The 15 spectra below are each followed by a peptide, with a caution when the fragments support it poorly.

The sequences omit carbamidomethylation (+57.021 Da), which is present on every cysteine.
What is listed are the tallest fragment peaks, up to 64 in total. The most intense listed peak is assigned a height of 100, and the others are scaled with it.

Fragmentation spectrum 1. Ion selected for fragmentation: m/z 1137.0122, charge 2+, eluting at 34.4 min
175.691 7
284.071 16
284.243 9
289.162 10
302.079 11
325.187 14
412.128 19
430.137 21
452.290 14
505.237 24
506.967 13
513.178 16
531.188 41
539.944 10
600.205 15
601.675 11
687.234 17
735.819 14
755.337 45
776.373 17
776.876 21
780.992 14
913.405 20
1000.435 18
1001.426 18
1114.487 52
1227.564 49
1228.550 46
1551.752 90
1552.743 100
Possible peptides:
1) CGTQTSSPQVLNSSASYSENR (90%)
Error: +3.2 ppm
Peak annotations: [(289.162, "y2"), (325.187, "internal PQV"), (430.137, "b4-NH3"), (505.237, "y4"), (531.188, "b5-NH3"), (755.337, "y6"), (776.373, "y14 2+"), (776.876, "y14 2+ iso1"), (913.405, "y8"), (1000.435, "y9"), (1114.487, "y10"), (1227.564, "y11"), (1551.752, "y14"), (1552.743, "y14 iso1")]

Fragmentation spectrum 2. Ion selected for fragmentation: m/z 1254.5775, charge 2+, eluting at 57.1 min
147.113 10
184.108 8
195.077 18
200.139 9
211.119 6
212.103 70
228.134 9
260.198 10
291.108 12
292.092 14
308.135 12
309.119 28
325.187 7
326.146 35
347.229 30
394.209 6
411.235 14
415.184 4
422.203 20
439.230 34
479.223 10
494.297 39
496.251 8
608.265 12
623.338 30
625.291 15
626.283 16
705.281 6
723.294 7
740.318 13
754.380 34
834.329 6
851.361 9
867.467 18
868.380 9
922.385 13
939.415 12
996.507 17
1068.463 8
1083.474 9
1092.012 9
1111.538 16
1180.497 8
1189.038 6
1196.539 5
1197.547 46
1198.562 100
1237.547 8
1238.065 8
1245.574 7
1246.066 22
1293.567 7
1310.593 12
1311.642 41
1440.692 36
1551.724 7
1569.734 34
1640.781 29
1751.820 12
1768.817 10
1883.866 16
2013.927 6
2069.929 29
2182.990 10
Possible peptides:
1) NPNLGEDQAEEISDELMEFSLK (99%)
Error: +1.2 ppm
Peak annotations: [(147.113, "y1"), (184.108, "a2"), (195.077, "b2-NH3"), (200.139, "internal NL-CO"), (212.103, "b2"), (228.134, "internal NL"), (260.198, "y2"), (308.135, "b3-H2O"), (309.119, "b3-NH3"), (325.187, "internal PNL"), (326.146, "b3"), (347.229, "y3"), (411.235, "a4"), (415.184, "internal LGED"), (422.203, "b4-NH3"), (439.230, "b4"), (479.223, "b5-NH3"), (494.297, "y4"), (496.251, "b5"), (608.265, "b6-NH3"), (623.338, "y5"), (625.291, "b6"), (723.294, "b7-NH3"), (740.318, "b7"), (754.380, "y6"), (851.361, "b8-NH3"), (867.467, "y7"), (868.380, "b8"), (922.385, "b9-NH3"), (939.415, "b9"), (996.507, "y8"), (1068.463, "b10"), (1083.474, "y19-NH3 2+"), (1092.012, "y19 2+"), (1111.538, "y9"), (1180.497, "b11-NH3"), (1189.038, "y21-NH3 2+"), (1197.547, "y21 2+"), (1198.562, "y10"), (1245.574, "prec-H2O 2+"), (1246.066, "prec-NH3 2+"), (1293.567, "b12-NH3"), (1310.593, "b12"), (1311.642, "y11"), (1440.692, "y12"), (1551.724, "y13-H2O"), (1569.734, "y13"), (1640.781, "y14"), (1751.820, "y15-NH3"), (1768.817, "y15"), (1883.866, "y16"), (2069.929, "y18"), (2182.990, "y19")]

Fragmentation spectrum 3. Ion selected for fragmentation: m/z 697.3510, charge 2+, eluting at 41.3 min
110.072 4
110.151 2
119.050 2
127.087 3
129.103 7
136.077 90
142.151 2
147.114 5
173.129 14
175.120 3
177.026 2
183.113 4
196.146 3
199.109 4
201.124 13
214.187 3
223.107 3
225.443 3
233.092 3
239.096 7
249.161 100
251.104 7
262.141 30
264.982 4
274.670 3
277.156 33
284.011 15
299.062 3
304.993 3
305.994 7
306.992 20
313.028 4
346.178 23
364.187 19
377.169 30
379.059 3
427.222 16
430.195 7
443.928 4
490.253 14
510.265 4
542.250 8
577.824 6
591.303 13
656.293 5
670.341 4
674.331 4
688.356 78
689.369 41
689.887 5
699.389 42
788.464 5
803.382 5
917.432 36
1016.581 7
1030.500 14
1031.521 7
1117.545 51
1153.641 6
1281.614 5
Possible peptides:
1) LYSLNDPTLN[Deamidated]DK (99%)
Error: +7.3 ppm
Peak annotations: [(129.103, "y1-H2O"), (136.077, "immonium Y"), (147.114, "y1"), (173.129, "internal SL-CO"), (183.113, "internal SL-H2O"), (199.109, "internal PT"), (201.124, "internal SL"), (223.107, "internal YS-CO"), (233.092, "internal YS-H2O"), (249.161, "a2"), (251.104, "internal YS"), (262.141, "y2"), (277.156, "b2"), (346.178, "b3-H2O"), (364.187, "b3"), (377.169, "y3"), (427.222, "internal DPTL"), (430.195, "internal SLND"), (490.253, "y4"), (542.250, "internal PTLN[Deamidated]D"), (670.341, "y6-H2O"), (688.356, "y6"), (917.432, "y8"), (1030.500, "y9"), (1117.545, "y10")]

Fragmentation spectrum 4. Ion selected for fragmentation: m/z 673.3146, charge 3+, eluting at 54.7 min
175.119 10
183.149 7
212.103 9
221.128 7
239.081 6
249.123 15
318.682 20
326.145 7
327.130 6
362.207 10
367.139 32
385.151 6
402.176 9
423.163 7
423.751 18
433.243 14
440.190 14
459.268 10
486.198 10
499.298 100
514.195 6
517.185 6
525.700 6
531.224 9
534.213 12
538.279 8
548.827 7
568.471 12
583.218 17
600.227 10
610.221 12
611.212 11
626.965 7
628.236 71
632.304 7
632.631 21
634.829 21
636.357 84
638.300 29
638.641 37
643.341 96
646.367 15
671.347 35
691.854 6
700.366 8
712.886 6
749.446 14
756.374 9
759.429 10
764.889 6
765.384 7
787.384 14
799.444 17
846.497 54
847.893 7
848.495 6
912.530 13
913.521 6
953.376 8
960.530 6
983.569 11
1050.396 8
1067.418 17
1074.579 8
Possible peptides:
1) [Carbamyl]-Q[Deamidated]WMENPNNNPIHPNLR (85%)
2) [Carbamyl]-QWMEN[Deamidated]PNNNPIHPNLR (10%)
The peaks do not settle the modification site.
Error: -0.2 ppm
Peak annotations (top candidate): [(175.119, "y1"), (212.103, "internal NP"), (318.682, "y5 2+"), (326.145, "internal NPN"), (423.751, "y7 2+"), (440.190, "internal NPNN"), (499.298, "y4"), (634.829, "y11-NH3 2+"), (636.357, "y5"), (643.341, "y11 2+"), (691.854, "y12-NH3 2+"), (700.366, "y12 2+"), (749.446, "y6"), (756.374, "y13-NH3 2+"), (764.889, "y13 2+"), (765.384, "y13 2+ iso1"), (846.497, "y7"), (960.530, "y8"), (1074.579, "y9")]

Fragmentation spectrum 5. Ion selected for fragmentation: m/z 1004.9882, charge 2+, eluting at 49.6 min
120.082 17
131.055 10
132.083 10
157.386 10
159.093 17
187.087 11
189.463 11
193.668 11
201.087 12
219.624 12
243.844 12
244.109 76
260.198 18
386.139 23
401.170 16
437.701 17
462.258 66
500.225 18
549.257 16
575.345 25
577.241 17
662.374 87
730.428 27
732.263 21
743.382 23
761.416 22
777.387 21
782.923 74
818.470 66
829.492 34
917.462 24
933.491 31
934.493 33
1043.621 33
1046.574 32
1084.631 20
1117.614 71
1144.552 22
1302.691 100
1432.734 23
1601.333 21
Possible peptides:
1) GWFDAEGQALDGVSISDLK picked at isotope +1 (90%)
Peak annotations: [(120.082, "immonium F"), (159.093, "immonium W"), (201.087, "internal AE"), (244.109, "b2"), (260.198, "y2"), (462.258, "y4"), (575.345, "y5"), (577.241, "b5"), (662.374, "y6"), (743.382, "y15-NH3 2+"), (818.470, "y8"), (933.491, "y9"), (934.493, "y9 iso1"), (1046.574, "y10"), (1117.614, "y11"), (1302.691, "y13")]

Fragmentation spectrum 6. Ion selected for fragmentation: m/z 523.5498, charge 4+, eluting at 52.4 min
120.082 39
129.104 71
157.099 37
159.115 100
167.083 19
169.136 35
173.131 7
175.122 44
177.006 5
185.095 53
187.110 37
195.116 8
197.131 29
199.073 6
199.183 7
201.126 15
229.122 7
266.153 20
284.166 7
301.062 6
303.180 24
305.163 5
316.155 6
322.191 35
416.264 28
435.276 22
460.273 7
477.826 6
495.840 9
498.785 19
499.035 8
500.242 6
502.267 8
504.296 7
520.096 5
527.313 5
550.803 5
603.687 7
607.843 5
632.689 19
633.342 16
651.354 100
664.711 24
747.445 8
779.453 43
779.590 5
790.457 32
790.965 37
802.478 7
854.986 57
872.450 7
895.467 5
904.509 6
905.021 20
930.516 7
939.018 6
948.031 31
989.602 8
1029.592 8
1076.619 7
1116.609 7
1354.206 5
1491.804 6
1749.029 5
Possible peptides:
1) VPSVESLFRSPIKESLFR (99%)
Error: +8.4 ppm
Peak annotations: [(120.082, "immonium F"), (157.099, "internal PS-CO"), (159.115, "internal SV-CO"), (167.083, "internal PS-H2O"), (169.136, "a2"), (173.131, "internal SL-CO"), (175.122, "y1"), (185.095, "internal PS"), (187.110, "internal SV"), (197.131, "b2"), (201.126, "internal SL"), (229.122, "internal VE"), (266.153, "b3-H2O"), (284.166, "b3"), (305.163, "y2-NH3"), (316.155, "internal SVE"), (322.191, "y2"), (435.276, "y3"), (498.785, "y17 4+"), (499.035, "y17 4+ iso1"), (500.242, "internal PSVES"), (504.296, "y4-H2O"), (527.313, "y13 3+"), (633.342, "y5-H2O"), (651.354, "y5"), (664.711, "y17 3+"), (779.453, "y6"), (790.457, "y13 2+"), (790.965, "y13 2+ iso1"), (854.986, "y14 2+"), (904.509, "y15 2+"), (939.018, "y16-H2O 2+"), (948.031, "y16 2+"), (989.602, "y8"), (1076.619, "y9")]

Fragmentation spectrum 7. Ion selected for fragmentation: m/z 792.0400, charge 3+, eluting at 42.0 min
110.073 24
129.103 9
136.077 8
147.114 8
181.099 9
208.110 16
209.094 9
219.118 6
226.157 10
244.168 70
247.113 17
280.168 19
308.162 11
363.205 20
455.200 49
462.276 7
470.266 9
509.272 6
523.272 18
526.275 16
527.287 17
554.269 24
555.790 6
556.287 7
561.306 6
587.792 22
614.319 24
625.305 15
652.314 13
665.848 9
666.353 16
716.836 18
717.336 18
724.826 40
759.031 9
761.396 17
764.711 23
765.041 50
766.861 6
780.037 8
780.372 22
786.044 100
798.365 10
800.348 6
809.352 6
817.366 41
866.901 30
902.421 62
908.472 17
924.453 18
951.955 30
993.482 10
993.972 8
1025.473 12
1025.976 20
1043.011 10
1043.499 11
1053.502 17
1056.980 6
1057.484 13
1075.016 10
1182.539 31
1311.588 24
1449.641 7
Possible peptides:
1) QPVM[Oxidation]VAVGQHEEEYFSGPEPK (90%)
Error: +1.5 ppm
Peak annotations: [(110.073, "immonium H"), (129.103, "y1-H2O"), (136.077, "immonium Y"), (147.114, "y1"), (208.110, "b2-H2O"), (209.094, "b2-NH3"), (219.118, "internal VM[Oxidation]-CO"), (226.157, "y2-H2O"), (244.168, "y2"), (247.113, "internal VM[Oxidation]"), (308.162, "b3-NH3"), (455.200, "b4-NH3"), (470.266, "y4"), (509.272, "y5-H2O"), (523.272, "b10-H2O 2+"), (527.287, "y5"), (554.269, "b5-NH3"), (587.792, "b11-H2O 2+"), (614.319, "y6"), (625.305, "b6-NH3"), (652.314, "b12-H2O 2+"), (716.836, "b13-H2O 2+"), (717.336, "b13-H2O 2+ iso1"), (724.826, "y12 2+"), (761.396, "y7"), (786.044, "prec-H2O 3+"), (798.365, "b14-H2O 2+"), (817.366, "y14 2+"), (866.901, "y15 2+"), (902.421, "y16 2+"), (908.472, "b9-H2O"), (924.453, "y8"), (951.955, "y17 2+"), (1025.473, "y18 2+"), (1025.976, "y18 2+ iso1"), (1043.011, "y19-CH4SO 2+"), (1053.502, "y9"), (1056.980, "b19-H2O 2+"), (1057.484, "b19-H2O 2+ iso1"), (1075.016, "y19 2+"), (1182.539, "y10"), (1311.588, "y11")]

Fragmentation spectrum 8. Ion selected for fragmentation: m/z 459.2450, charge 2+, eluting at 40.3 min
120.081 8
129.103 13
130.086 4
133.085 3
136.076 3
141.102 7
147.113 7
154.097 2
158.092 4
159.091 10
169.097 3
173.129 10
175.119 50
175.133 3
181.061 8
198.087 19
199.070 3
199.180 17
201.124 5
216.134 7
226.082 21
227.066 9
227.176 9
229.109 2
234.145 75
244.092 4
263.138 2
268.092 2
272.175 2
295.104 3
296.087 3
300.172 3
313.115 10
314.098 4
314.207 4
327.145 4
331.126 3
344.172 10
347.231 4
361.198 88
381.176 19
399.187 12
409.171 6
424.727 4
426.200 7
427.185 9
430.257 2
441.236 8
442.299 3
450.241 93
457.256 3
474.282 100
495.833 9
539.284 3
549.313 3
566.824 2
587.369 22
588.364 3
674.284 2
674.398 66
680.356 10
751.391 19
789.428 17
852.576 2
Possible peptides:
1) QN[Deamidated]SLLWR (98%)
Error: -1.3 ppm
Peak annotations: [(158.092, "y1-NH3"), (159.091, "immonium W"), (173.129, "internal SL-CO"), (175.119, "y1"), (199.180, "internal LL-CO"), (201.124, "internal SL"), (226.082, "b2-H2O"), (227.066, "b2-NH3"), (227.176, "internal LL"), (244.092, "b2"), (272.175, "internal LW-CO"), (300.172, "internal LW"), (313.115, "b3-H2O"), (314.098, "b3-NH3"), (314.207, "internal SLL"), (331.126, "b3"), (344.172, "y2-NH3"), (361.198, "y2"), (426.200, "b4-H2O"), (427.185, "b4-NH3"), (450.241, "prec-H2O 2+"), (457.256, "y3-NH3"), (474.282, "y3"), (539.284, "b5-H2O"), (587.369, "y4"), (674.398, "y5"), (789.428, "y6")]

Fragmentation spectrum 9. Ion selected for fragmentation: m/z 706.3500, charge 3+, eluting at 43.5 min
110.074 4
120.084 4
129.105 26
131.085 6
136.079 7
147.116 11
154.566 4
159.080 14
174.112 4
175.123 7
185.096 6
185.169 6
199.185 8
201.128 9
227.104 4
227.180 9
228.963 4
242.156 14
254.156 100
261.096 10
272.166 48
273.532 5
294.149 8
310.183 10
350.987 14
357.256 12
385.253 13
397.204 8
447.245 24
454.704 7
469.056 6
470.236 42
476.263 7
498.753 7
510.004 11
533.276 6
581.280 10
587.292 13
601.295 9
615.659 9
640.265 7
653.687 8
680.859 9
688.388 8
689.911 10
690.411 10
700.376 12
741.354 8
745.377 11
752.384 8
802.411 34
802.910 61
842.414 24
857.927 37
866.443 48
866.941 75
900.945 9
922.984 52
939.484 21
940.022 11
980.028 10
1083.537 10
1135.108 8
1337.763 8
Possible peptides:
1) ASLLQNESTNEQLQIHYK picked at isotope +1 (15%)
2) ASLLQN[Deamidated]ESTNEQLQIHYK (15%)
3) ASLLQNESTN[Deamidated]EQLQIHYK (10%)
4) ASLLQNESTNEQ[Deamidated]LQIHYK (10%)
Peak annotations (top candidate): [(110.074, "immonium H"), (680.859, "y11 2+"), (688.388, "y5"), (745.377, "y12 2+")]

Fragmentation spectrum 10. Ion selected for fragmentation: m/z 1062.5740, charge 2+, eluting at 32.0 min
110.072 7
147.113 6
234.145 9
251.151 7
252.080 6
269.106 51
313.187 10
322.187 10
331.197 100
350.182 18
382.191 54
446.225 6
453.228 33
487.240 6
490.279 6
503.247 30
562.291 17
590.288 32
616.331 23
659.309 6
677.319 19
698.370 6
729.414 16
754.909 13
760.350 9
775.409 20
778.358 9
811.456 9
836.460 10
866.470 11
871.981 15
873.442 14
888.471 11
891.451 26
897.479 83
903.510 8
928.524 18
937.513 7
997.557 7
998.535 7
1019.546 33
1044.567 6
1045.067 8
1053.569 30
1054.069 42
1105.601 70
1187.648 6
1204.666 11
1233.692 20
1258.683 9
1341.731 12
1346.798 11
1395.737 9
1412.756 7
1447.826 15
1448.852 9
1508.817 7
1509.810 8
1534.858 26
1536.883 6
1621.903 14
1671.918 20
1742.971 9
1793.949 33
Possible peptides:
1) MHLAHSTLKPAAHLIGDPSK (99%)
Error: +1.2 ppm
Peak annotations: [(110.072, "immonium H"), (147.113, "y1"), (234.145, "y2"), (251.151, "internal HL"), (269.106, "b2"), (313.187, "y3-H2O"), (322.187, "internal HLA"), (331.197, "y3"), (382.191, "b3"), (446.225, "y4"), (453.228, "b4"), (490.279, "internal PAAHL"), (503.247, "y5"), (562.291, "a5"), (590.288, "b5"), (616.331, "y6"), (659.309, "b6-H2O"), (677.319, "b6"), (698.370, "b13 2+"), (729.414, "y7"), (754.909, "b14 2+"), (760.350, "b7-H2O"), (811.456, "b15 2+"), (836.460, "y16 2+"), (866.470, "y8"), (871.981, "y17 2+"), (873.442, "b8-H2O"), (888.471, "b17-H2O 2+"), (891.451, "b8"), (897.479, "b17 2+"), (928.524, "y18 2+"), (937.513, "y9"), (1019.546, "b9"), (1053.569, "prec-H2O 2+"), (1054.069, "prec-NH3 2+"), (1105.601, "y11"), (1233.692, "y12"), (1258.683, "b12"), (1395.737, "b13"), (1447.826, "y14"), (1508.817, "b14"), (1509.810, "b14 iso1"), (1534.858, "y15"), (1621.903, "b15"), (1671.918, "y16"), (1742.971, "y17"), (1793.949, "b17")]

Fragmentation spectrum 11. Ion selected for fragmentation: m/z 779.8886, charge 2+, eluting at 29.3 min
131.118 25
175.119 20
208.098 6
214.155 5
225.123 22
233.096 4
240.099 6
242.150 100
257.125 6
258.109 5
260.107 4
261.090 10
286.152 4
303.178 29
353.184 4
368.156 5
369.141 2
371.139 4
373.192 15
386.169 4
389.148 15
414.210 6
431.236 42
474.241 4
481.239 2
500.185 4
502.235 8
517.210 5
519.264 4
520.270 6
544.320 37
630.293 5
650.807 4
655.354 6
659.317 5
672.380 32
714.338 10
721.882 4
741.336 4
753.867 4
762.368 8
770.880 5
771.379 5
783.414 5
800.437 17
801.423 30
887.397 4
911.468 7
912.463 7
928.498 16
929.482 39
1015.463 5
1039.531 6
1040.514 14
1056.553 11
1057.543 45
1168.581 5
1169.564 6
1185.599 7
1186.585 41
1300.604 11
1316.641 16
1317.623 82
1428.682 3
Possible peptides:
1) LQMEQQQ[Deamidated]QLQQR (55%)
2) LQMEQQ[Deamidated]QQLQQR (40%)
The peaks do not settle the modification site.
Peak annotations (top candidate): [(175.119, "y1"), (214.155, "a2"), (225.123, "b2-NH3"), (233.096, "internal ME-CO"), (240.099, "internal EQ-H2O"), (242.150, "b2"), (257.125, "internal QQ"), (258.109, "internal EQ"), (260.107, "internal QM"), (261.090, "internal ME"), (286.152, "y2-NH3"), (303.178, "y2"), (368.156, "internal EQQ-H2O"), (371.139, "internal QME-H2O"), (373.192, "b3"), (386.169, "internal EQQ"), (389.148, "internal QME"), (414.210, "y3-NH3"), (431.236, "y3"), (474.241, "a4"), (502.235, "b4"), (517.210, "internal QMEQ"), (544.320, "y4"), (630.293, "b5"), (650.807, "y10-NH3 2+"), (655.354, "y5-NH3"), (659.317, "y10 2+"), (672.380, "y5"), (714.338, "y11-H2O 2+"), (770.880, "prec-H2O 2+"), (771.379, "prec-NH3 2+"), (801.423, "y6"), (887.397, "b7"), (912.463, "y7-NH3"), (929.482, "y7"), (1015.463, "b8"), (1040.514, "y8-NH3"), (1057.543, "y8"), (1168.581, "y9-H2O"), (1169.564, "y9-NH3"), (1186.585, "y9"), (1300.604, "y10-NH3"), (1317.623, "y10")]

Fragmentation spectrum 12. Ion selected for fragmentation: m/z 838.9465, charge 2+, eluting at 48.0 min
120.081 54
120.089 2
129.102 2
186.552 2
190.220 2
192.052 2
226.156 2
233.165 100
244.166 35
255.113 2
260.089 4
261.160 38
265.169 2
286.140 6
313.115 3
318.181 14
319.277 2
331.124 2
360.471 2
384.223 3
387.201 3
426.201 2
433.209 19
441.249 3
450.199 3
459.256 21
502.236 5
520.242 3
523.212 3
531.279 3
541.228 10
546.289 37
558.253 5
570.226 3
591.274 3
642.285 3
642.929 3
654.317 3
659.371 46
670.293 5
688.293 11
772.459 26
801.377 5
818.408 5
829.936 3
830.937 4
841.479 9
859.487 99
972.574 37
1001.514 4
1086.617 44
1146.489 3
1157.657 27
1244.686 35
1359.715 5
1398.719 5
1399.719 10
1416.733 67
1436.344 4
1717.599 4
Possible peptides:
1) FLGDSANLSILSGGTPK (99%)
Error: +0.2 ppm
Peak annotations: [(120.081, "immonium F"), (129.102, "y1-H2O"), (226.156, "y2-H2O"), (233.165, "a2"), (244.166, "y2"), (260.089, "internal GDS"), (261.160, "b2"), (286.140, "internal LGD"), (318.181, "b3"), (331.124, "internal GDSA"), (384.223, "y4-H2O"), (433.209, "b4"), (441.249, "y5-H2O"), (459.256, "y5"), (502.236, "b5-H2O"), (520.242, "b5"), (546.289, "y6"), (591.274, "b6"), (659.371, "y7"), (688.293, "b7-NH3"), (772.459, "y8"), (801.377, "b8-NH3"), (818.408, "b8"), (829.936, "prec-H2O 2+"), (841.479, "y9-H2O"), (859.487, "y9"), (972.574, "y10"), (1086.617, "y11"), (1157.657, "y12"), (1244.686, "y13"), (1359.715, "y14"), (1398.719, "y15-H2O"), (1399.719, "y15-NH3"), (1416.733, "y15")]

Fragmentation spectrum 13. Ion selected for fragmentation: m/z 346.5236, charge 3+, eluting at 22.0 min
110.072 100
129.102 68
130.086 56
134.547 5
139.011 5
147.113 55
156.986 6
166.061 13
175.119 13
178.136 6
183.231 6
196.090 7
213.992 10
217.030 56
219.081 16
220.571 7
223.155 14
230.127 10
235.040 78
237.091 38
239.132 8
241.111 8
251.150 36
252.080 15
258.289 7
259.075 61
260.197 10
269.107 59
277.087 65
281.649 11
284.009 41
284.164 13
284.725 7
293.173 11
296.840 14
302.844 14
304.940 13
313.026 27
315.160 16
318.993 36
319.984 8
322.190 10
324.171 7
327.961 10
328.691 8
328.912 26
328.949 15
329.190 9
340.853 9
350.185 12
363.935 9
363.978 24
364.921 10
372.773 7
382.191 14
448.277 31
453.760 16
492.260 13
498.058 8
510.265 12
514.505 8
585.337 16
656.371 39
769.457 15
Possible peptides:
1) MHLAHSTLK (99%)
Error: +0.2 ppm
Peak annotations: [(110.072, "immonium H"), (129.102, "y1-H2O"), (130.086, "y1-NH3"), (147.113, "y1"), (241.111, "a2"), (260.197, "y2"), (269.107, "b2"), (284.164, "y5-H2O 2+"), (293.173, "y5 2+"), (302.844, "y8 3+"), (322.190, "internal HLA"), (328.691, "y6 2+"), (382.191, "b3"), (448.277, "y4"), (453.760, "y8 2+"), (585.337, "y5"), (656.371, "y6"), (769.457, "y7")]

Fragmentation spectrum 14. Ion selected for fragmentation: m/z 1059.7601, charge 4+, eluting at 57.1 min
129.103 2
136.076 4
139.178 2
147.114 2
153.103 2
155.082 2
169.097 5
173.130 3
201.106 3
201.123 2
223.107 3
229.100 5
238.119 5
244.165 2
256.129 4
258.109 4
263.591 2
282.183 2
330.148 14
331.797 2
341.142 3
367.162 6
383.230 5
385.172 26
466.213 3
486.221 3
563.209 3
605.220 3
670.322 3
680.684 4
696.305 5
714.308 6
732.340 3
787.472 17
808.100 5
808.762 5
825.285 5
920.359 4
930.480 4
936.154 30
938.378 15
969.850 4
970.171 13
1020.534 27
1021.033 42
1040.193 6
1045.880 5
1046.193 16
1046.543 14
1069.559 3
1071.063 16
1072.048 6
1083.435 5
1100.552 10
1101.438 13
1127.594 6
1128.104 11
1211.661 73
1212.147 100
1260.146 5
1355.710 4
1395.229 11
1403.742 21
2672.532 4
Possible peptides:
1) SDSYQEDIYPMTPGTEPALTPDEWLGGINRDPVLMSLK (90%)
Error: +0.8 ppm
Peak annotations: [(129.103, "y1-H2O"), (136.076, "immonium Y"), (147.114, "y1"), (155.082, "internal PG"), (169.097, "internal PA"), (173.130, "internal SL-CO"), (201.106, "internal PM-CO"), (201.123, "internal SL"), (229.100, "internal PM"), (238.119, "internal TPG-H2O"), (256.129, "internal TPG"), (258.109, "internal QE"), (282.183, "internal PAL"), (330.148, "internal PMT"), (383.230, "internal PALT"), (385.172, "internal PGTE"), (486.221, "internal QEDI"), (563.209, "b5-H2O"), (680.684, "y18 3+"), (787.472, "y7"), (808.100, "y22 3+"), (825.285, "b7"), (920.359, "b8-H2O"), (936.154, "y26 3+"), (938.378, "b8"), (969.850, "y27 3+"), (1020.534, "y18 2+"), (1021.033, "y18 2+ iso1"), (1045.880, "y29 3+"), (1071.063, "y19 2+"), (1083.435, "b9-H2O"), (1101.438, "b9"), (1127.594, "y20 2+"), (1128.104, "y20 2+ iso1"), (1211.661, "y22 2+"), (1395.229, "y26-NH3 2+"), (1403.742, "y26 2+")]

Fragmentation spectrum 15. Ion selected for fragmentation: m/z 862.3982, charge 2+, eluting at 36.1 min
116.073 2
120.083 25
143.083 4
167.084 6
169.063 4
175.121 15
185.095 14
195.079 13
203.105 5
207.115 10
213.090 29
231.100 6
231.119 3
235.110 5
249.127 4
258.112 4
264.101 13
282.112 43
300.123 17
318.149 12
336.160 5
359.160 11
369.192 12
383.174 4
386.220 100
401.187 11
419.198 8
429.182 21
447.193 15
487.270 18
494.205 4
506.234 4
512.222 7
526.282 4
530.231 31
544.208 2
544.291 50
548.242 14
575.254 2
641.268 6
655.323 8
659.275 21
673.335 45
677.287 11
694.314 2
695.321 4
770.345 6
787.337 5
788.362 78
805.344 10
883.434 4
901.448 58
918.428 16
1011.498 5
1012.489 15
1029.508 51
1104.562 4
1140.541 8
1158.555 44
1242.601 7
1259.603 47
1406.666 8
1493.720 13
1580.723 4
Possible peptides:
1) [Acetyl]-TSSFTEQLDEGTPNR (99%)
Error: +7.1 ppm
Peak annotations: [(116.073, "a1"), (120.083, "immonium F"), (175.121, "y1"), (203.105, "a2"), (207.115, "internal SF-CO"), (213.090, "b2-H2O"), (231.100, "b2"), (235.110, "internal SF"), (249.127, "internal FT"), (258.112, "internal EQ"), (300.123, "b3-H2O"), (318.149, "internal SFT-H2O"), (336.160, "internal SFT"), (359.160, "internal TEQ"), (369.192, "y3-NH3"), (386.220, "y3"), (447.193, "b4-H2O"), (487.270, "y4"), (506.234, "internal FTEQ"), (526.282, "y5-H2O"), (544.291, "y5"), (548.242, "b5-H2O"), (655.323, "y6-H2O"), (673.335, "y6"), (677.287, "b6-H2O"), (695.321, "y12-NH3 2+"), (770.345, "y7-H2O"), (788.362, "y7"), (805.344, "b7-H2O"), (883.434, "y8-H2O"), (901.448, "y8"), (918.428, "b8-H2O"), (1011.498, "y9-H2O"), (1012.489, "y9-NH3"), (1029.508, "y9"), (1140.541, "y10-H2O"), (1158.555, "y10"), (1259.603, "y11"), (1406.666, "y12")]

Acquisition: Origin (species): Homo sapiens. Proteins were cut into peptides with trypsin. Fragmented using HCD.